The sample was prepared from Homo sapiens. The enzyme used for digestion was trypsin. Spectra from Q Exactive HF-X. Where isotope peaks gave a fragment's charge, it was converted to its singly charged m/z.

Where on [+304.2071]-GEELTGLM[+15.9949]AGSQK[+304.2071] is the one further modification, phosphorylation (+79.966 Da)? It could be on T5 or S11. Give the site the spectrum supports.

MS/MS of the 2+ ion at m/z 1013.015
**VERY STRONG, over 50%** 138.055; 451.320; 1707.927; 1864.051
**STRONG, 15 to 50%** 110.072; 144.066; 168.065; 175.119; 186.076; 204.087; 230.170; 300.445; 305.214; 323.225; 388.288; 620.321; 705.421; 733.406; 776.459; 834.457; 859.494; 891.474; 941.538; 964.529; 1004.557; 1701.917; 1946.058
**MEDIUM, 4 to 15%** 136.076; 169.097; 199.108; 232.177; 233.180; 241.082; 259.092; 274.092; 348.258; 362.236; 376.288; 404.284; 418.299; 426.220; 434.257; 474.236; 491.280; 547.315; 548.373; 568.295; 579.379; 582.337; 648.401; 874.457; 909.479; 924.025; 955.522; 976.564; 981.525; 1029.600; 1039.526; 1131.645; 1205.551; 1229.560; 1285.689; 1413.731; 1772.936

The site of modification is S11; the peptide is [+304.2071]-GEELTGLM[+15.9949]AGS[+79.9663]QK[+304.2071]. The signal assigned to b5 at 834.457, b6 at 891.474 and b7 at 1004.557 is compatible with S11 and not with T5.

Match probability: 0.99
Interpreted peaks: 305.214 -> whole tag, 362.236 -> b1, 451.320 -> y1, 491.280 -> b2, 579.379 -> y2, 620.321 -> b3, 648.401 -> y3-H3PO4, 705.421 -> y4-H3PO4, 733.406 -> b4, 776.459 -> y5-H3PO4, 834.457 -> b5, 891.474 -> b6, 976.564 -> a7, 1004.557 -> b7